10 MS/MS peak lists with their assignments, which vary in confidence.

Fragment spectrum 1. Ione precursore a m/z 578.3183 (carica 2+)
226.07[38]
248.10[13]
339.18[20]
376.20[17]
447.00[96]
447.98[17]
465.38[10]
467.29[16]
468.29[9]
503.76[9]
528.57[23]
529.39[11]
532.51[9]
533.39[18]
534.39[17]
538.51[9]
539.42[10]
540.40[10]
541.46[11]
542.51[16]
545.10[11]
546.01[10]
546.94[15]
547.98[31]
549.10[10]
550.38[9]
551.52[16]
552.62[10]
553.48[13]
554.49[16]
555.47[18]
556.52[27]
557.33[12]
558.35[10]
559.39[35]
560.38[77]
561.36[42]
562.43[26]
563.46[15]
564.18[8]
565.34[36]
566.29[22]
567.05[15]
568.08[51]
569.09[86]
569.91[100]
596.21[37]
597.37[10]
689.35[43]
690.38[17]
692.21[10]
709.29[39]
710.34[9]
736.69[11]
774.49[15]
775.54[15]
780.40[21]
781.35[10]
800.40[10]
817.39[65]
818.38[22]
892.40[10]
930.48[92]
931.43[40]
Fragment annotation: 248.10 = y2 +TK, 376.20 = y3 +Q, 560.38 = y5 +IA, 689.35 = y6 +E, 817.39 = y7 +Q, 930.48 = y8 +L, 226.07 = b2 +[+26.0157]-AQ, 339.18 = b3 +L, 467.29 = b4 +Q, 596.21 = b5 +E, 709.29 = b6 +I, 780.40 = b7 +A, 800.40 = y7-NH3, 569.09 = prec-H2O²⁺, 597.37 = b5+i, 690.38 = y6+i, 710.34 = b6+i, 781.35 = b7+i, 818.38 = y7+i, 931.43 = y8+i
Peptide candidates:
  [+26.0157]-AQLQEIAQTK	80%
Observed mass: 1154.622 Da

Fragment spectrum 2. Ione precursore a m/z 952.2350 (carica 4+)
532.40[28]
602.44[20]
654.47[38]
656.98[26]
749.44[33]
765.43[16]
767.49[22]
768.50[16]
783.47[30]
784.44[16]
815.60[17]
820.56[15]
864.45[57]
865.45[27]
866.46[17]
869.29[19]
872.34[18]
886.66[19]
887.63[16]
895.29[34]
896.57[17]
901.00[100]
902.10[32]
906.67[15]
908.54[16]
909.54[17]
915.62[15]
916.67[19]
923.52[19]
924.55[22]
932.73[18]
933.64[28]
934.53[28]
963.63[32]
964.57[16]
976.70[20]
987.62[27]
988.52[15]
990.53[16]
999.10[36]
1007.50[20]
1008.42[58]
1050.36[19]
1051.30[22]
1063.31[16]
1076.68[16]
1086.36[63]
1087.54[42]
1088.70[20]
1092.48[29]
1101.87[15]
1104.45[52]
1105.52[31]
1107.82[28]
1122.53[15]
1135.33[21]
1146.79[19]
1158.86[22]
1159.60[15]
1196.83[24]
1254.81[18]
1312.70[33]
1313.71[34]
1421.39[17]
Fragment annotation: 602.44 = y6, 749.44 = y7 +F, 864.45 = y8 +D, 963.63 = y9 +V, 1092.48 = y10 +E, 999.10 = y19²⁺, 1063.31 = y20²⁺ +Q, 901.00 = y25³⁺, 1107.82 = y31³⁺, 654.47 = b7, 783.47 = b8 +E, 1104.45 = b11 +GTY, 1254.81 = b24²⁺, 1421.39 = b27²⁺ +GFE, 765.43 = b8-H2O, 923.52 = b10-H2O, 784.44 = b8+i, 865.45 = y8+i, 964.57 = y9+i, 1105.52 = b11+i
Peptide candidates:
  GTLLVGLEGTYPPFSFQGEDGKLTGFEVDFAEALAK isolated at M+2	90%
Formula: C176H263N39O55; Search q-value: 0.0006; Observed mass: 3804.911 Da (M+2 peak)

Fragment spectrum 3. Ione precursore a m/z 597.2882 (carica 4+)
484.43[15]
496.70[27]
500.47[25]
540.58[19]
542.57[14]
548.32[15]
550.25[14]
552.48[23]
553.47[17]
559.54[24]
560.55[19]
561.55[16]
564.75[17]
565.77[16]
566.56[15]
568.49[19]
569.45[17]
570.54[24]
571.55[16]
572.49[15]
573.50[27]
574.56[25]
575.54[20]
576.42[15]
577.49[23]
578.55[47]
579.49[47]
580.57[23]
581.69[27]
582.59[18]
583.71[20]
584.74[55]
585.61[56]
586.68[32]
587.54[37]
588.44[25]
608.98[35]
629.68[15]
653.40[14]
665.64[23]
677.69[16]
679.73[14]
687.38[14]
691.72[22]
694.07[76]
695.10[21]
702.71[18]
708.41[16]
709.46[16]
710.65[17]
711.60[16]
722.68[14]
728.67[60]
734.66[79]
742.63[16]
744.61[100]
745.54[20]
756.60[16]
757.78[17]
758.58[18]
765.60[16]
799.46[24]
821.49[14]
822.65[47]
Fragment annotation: 573.50 = y4, 665.64 = y10²⁺, 694.07 = y11²⁺ +G, 744.61 = y12²⁺ +T, 822.65 = y14²⁺ +GV, 734.66 = y19³⁺, 742.63 = b7, 799.46 = b8 +G, 585.61 = b12²⁺, 500.47 = b5 or b10²⁺
Peptide candidates:
  LAEDALEGVTGLVEYHDHFNR isolated at M+1	90%
  LAEDALEGVTGLVEYHDHFN[+0.9840]R	5%
Deamidation and a 13C precursor both add about 1 Da.
Formula: C105H157N29O35; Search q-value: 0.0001; Observed mass: 2385.124 Da (M+1 peak)

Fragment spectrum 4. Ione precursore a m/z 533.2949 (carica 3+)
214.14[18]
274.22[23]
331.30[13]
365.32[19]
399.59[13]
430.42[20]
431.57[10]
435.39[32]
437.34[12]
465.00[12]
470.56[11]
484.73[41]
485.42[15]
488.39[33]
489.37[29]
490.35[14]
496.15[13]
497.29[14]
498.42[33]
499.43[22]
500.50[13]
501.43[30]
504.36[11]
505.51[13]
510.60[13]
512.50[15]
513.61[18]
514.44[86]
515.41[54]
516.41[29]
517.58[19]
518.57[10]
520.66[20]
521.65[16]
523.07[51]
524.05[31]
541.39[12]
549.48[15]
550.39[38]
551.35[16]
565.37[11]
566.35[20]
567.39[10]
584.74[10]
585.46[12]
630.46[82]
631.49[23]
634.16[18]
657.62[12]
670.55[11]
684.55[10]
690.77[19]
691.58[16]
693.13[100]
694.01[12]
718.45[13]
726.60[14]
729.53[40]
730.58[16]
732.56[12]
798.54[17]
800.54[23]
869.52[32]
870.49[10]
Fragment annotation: 331.30 = y3 +LAK, 430.42 = y4 +V, 501.43 = y5 +A, 630.46 = y6 +E, 729.53 = y7 +V, 365.32 = y7²⁺, 800.54 = y8 +A, 465.00 = y9²⁺ +Q, 657.62 = y12²⁺ +LE[+14.0157]E, 693.13 = y13²⁺ +A, 214.14 = b2 +NV, 541.39 = b5 +ALE[+14.0157], 798.54 = b7 +EQ, 869.52 = b8 +A, 435.39 = b8²⁺, 484.73 = b9²⁺ +V, 549.48 = b10²⁺ +E, 726.60 = b14²⁺, 631.49 = y6+i, 730.58 = y7+i, 870.49 = b8+i
Peptide candidates:
  NVALE[+14.0157]EQAVEAVLAK	80%
  NVALEE[+14.0157]QAVEAVLAK	5%
The doubt is over which residue is modified.
Observed mass: 1596.863 Da

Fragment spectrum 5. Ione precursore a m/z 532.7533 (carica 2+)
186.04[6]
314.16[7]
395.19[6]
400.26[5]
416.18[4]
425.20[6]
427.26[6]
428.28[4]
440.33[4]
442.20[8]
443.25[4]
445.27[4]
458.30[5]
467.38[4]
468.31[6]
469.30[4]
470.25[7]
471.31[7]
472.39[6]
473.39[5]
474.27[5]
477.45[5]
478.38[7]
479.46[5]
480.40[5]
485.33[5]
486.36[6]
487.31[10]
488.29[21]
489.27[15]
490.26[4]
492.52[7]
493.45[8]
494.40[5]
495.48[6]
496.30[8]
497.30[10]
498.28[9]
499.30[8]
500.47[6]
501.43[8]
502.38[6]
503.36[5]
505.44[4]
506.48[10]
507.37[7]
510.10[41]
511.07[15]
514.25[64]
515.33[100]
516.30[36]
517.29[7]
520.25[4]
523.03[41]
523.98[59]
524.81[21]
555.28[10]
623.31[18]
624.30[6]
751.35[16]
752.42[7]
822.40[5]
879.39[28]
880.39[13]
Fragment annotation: 395.19 = y3 +GYR, 510.10 = y4 +N[+0.9840], 623.31 = y5 +L, 751.35 = y6 +Q, 822.40 = y7 +A, 879.39 = y8 +G, 186.04 = b2 +GQ, 314.16 = b4 +GA, 442.20 = b5 +Q, 555.28 = b6 +L, 425.20 = b5-NH3, 523.98 = prec-H2O²⁺, 511.07 = y4+i, 624.30 = y5+i, 752.42 = y6+i, 880.39 = y8+i
Peptide candidates:
  GQGAQLN[+0.9840]GYR	99%
Formula: C44H69N15O16; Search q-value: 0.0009; Observed mass: 1063.492 Da

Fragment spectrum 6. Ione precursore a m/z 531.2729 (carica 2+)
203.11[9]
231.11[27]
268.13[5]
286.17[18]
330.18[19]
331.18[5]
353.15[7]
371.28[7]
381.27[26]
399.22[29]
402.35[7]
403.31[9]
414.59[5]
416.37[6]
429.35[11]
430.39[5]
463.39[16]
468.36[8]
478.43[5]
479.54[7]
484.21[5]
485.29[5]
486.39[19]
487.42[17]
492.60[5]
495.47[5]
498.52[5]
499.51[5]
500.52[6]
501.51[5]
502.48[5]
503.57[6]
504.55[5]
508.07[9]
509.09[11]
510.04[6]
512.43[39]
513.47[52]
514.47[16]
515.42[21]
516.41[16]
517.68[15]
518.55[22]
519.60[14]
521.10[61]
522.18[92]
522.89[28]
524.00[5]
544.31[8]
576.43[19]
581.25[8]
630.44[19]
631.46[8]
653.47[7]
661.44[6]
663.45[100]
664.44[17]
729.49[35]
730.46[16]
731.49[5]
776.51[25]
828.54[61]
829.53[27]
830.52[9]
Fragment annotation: 463.39 = y4, 576.43 = y5 +I, 663.45 = y6 +S, 776.51 = y7 +I, 286.17 = b3 +[+26.0157]-DGS, 399.22 = b4 +I, 486.39 = b5 +S, 268.13 = b3-H2O, 381.27 = b4-H2O, 468.36 = b5-H2O, 371.28 = a4, 522.18 = prec-H2O²⁺, 664.44 = y6+i
Peptide candidates:
  [+26.0157]-DGSISINTTK	35%
Observed mass: 1060.531 Da

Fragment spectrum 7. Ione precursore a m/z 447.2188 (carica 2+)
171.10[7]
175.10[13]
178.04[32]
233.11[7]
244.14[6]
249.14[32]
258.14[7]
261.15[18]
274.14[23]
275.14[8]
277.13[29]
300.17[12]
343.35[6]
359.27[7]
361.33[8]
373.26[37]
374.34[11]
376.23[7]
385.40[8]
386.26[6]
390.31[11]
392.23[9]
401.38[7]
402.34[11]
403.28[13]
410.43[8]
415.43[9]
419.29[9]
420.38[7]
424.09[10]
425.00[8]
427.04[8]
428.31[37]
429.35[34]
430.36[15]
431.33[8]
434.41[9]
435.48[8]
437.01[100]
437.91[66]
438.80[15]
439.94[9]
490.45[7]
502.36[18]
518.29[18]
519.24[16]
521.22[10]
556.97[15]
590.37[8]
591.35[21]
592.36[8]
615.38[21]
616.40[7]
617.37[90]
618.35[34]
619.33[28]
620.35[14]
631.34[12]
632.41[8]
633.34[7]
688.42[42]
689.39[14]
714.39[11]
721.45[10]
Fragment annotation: 175.10 = y1 +R, 274.14 = y2 +V, 373.26 = y3 +V, 502.36 = y4 +E, 617.37 = y5 +D, 688.42 = y6 +A, 277.13 = b2 +[+42.0106]-YA, 392.23 = b3 +D, 521.22 = b4 +E, 178.04 = a1, 249.14 = a2, 374.34 = y3+i, 618.35 = y5+i, 689.39 = y6+i
Peptide candidates:
  [+42.0106]-YADEVVR	85%
Formula: C39H60N10O14; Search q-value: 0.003; Observed mass: 892.423 Da

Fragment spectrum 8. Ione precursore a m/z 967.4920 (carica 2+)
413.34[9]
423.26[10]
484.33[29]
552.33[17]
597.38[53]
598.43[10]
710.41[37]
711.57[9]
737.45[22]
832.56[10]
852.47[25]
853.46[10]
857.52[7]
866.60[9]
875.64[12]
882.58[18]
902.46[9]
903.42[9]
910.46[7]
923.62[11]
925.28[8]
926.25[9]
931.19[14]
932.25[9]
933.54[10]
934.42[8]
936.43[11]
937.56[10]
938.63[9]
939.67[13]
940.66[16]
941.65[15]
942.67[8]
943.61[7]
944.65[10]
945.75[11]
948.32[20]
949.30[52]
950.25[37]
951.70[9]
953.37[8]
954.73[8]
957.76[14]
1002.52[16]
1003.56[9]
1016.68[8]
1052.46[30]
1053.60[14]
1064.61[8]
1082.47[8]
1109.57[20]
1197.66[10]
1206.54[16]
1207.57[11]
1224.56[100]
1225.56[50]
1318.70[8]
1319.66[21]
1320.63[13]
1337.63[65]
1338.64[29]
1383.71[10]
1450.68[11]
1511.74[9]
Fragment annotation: 423.26 = y3 +TFR, 552.33 = y4 +E, 737.45 = y6 +NA, 852.47 = y7 +D, 1052.46 = y9 +SL, 1109.57 = y10 +G, 1224.56 = y11 +N[+0.9840], 1337.63 = y12 +L, 1450.68 = y13 +I, 875.64 = y16²⁺ +IDA, 413.34 = b4, 484.33 = b5 +A, 597.38 = b6 +I, 710.41 = b7 +L, 882.58 = b9 +N[+0.9840]G, 1197.66 = b12 +SLD, 1511.74 = b15 +NAE, 1206.54 = y11-H2O, 1319.66 = y12-H2O, 1064.61 = b11-H2O, 598.43 = b6+i, 711.57 = b7+i, 853.46 = y7+i, 1053.60 = y9+i, 1225.56 = y11+i, 1338.64 = y12+i
Peptide candidates:
  AIIDAILN[+0.9840]GSLDNAETFR	99%
Formula: C84H136N22O30; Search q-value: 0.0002; Observed mass: 1932.969 Da

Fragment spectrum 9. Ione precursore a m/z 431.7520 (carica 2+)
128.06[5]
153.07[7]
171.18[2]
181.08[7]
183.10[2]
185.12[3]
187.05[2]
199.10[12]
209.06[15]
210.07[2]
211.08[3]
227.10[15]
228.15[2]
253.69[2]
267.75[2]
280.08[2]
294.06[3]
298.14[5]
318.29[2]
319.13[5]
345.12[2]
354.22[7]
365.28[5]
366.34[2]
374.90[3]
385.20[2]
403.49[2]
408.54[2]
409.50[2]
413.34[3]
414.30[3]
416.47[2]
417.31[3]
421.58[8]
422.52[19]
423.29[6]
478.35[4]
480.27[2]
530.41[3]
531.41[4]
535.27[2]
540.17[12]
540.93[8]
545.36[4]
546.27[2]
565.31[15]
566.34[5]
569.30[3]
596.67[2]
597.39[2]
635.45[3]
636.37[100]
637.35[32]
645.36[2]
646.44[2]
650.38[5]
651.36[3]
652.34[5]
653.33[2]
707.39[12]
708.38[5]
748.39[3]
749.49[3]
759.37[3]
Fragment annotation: 365.28 = y3 +AFK, 478.35 = y4 +I, 565.31 = y5 +S, 636.37 = y6 +A, 707.39 = y7 +A, 354.22 = y7²⁺, 227.10 = b2 +[+42.0106]-LA, 298.14 = b3 +A, 385.20 = b4 +S, 569.30 = b6 +IA, 209.06 = b2-H2O, 128.06 = a1, 199.10 = a2, 422.52 = prec-H2O²⁺, 566.34 = y5+i, 637.35 = y6+i, 708.38 = y7+i
Peptide candidates:
  [+42.0106]-LAASIAFK	80%
Observed mass: 861.489 Da

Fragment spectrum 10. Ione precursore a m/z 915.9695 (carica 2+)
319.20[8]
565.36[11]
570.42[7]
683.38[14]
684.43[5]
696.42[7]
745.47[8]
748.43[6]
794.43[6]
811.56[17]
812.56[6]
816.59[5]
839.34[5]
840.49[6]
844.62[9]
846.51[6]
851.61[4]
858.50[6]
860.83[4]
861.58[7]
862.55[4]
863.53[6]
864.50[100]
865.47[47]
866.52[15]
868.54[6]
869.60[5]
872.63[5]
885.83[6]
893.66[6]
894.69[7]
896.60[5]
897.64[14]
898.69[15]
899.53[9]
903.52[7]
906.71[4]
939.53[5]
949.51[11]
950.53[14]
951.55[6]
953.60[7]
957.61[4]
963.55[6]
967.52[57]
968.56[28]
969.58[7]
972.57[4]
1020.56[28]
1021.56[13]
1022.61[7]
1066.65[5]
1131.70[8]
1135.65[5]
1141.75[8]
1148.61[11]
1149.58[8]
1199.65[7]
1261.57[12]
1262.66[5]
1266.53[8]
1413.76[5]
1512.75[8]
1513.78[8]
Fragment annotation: 319.20 = y3 +N[+0.9840]GK, 565.36 = y5 +FV, 696.42 = y6 +M, 864.50 = y8 +PA, 963.55 = y9 +V, 1020.56 = y10 +G, 1148.61 = y11 +Q, 1261.57 = y12 +L, 570.42 = b6, 683.38 = b7 +L, 811.56 = b8 +Q, 868.54 = b9 +G, 967.52 = b10 +V, 1135.65 = b12 +PA, 1413.76 = b14 +MF, 1512.75 = b15 +V, 846.51 = y8-H2O, 794.43 = b8-NH3, 949.51 = b10-H2O, 950.53 = b10-NH3, 840.49 = a9, 939.53 = a10, 684.43 = b7+i, 812.56 = b8+i, 865.47 = y8+i, 951.55 = b10-NH3+i, 968.56 = b10+i, 1021.56 = y10+i, 1149.58 = y11+i, 1262.66 = y12+i, 1513.78 = b15+i
Peptide candidates:
  AAADLQLQGVPAMFVN[+0.9840]GK	95%
Formula: C81H131N21O25S; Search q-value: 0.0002; Observed mass: 1829.924 Da

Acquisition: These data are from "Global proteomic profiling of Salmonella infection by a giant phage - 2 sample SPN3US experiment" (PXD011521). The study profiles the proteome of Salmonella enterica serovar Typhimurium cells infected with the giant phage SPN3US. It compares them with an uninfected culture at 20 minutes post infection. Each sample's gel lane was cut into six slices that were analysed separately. Protease: trypsin. The peptides were measured on LTQ Orbitrap Velos. Expect fragment mass errors of up to 0.5 m/z.